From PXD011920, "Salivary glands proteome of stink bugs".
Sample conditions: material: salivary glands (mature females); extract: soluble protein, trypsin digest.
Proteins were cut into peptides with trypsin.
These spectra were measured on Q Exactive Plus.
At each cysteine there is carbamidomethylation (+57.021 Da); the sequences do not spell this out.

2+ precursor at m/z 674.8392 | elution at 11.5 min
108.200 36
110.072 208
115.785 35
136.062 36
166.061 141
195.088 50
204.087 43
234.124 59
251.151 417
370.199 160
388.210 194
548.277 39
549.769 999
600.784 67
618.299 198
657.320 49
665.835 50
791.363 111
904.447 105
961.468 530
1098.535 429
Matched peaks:
548.277 y5
791.363 y7
904.447 y8
961.468 y9
1098.535 y10
549.769 y10^2+
618.299 y11^2+
251.151 b2
388.210 b3
370.199 b3-18
665.835 parent-18^2+
195.088 int. HG
110.072 Imm-H
Peptide call: IHHGINEATNSR
ID confidence: very high, 99%
Modifications: none
Molecular formula: C55H89N21O19
Theoretical neutral mass: 1347.6644 Da
Error: -0.4 ppm
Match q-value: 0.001
Neutral mass: 1347.664 Da
Residues whose order the peaks leave open: N6-E7, A8-R12